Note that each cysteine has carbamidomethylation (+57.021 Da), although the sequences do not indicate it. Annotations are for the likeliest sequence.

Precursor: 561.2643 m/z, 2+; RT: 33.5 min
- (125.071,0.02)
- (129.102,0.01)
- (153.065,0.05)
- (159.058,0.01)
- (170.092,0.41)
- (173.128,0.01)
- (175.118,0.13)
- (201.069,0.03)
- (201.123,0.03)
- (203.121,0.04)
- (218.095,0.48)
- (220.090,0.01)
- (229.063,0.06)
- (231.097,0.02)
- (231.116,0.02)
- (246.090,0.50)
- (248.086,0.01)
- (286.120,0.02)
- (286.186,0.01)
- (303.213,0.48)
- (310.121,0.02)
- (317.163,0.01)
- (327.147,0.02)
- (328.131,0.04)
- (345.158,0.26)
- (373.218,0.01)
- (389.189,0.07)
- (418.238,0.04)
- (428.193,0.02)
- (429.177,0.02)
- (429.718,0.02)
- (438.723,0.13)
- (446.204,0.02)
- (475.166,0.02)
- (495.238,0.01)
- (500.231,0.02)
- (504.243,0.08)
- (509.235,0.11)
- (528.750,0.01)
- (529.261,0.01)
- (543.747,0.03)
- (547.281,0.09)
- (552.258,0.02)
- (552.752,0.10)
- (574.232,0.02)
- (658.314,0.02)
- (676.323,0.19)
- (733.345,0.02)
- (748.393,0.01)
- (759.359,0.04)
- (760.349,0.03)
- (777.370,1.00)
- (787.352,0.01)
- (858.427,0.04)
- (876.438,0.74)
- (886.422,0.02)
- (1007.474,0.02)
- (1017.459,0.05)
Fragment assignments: 175.118 is y1 +R | 303.213 is y2 +K | 418.238 is y3 +D | 547.281 is y4 +E | 676.323 is y5 +E | 777.370 is y6 +T | 389.189 is y6++ | 876.438 is y7 +V | 438.723 is y7++ | 1007.474 is y8 +M | 504.243 is y8++ | 246.090 is b2 +NM | 345.158 is b3 +V | 446.204 is b4 +T | 286.186 is y2-NH3 | 658.314 is y5-H2O | 759.359 is y6-H2O | 760.349 is y6-NH3 | 858.427 is y7-H2O | 429.718 is y7-H2O++ | 495.238 is y8-H2O++ | 229.063 is b2-NH3 | 327.147 is b3-H2O | 328.131 is b3-NH3 | 428.193 is b4-H2O | 429.177 is b4-NH3 | 218.095 is a2 | 317.163 is a3 | 552.258 is p-H2O++ | 552.752 is p-NH3++ | 173.128 is internal VT-CO | 201.123 is internal VT | 203.121 is internal MV-CO | 231.097 is internal TE | 231.116 is internal MV | 475.166 is internal TEED
Hits:
* NMVTEEDKR (prob. 99%)
PTMs: none
Calculated monoisotopic mass: 1120.5183 Da
Intensity explained: 84%
Protein match: Eukaryotic initiation factor 4A-I (EIF4A1, P60842)
Measured neutral mass: 1120.514 Da

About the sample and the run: Origin (species): Homo sapiens. Method used for fragmentation: HCD.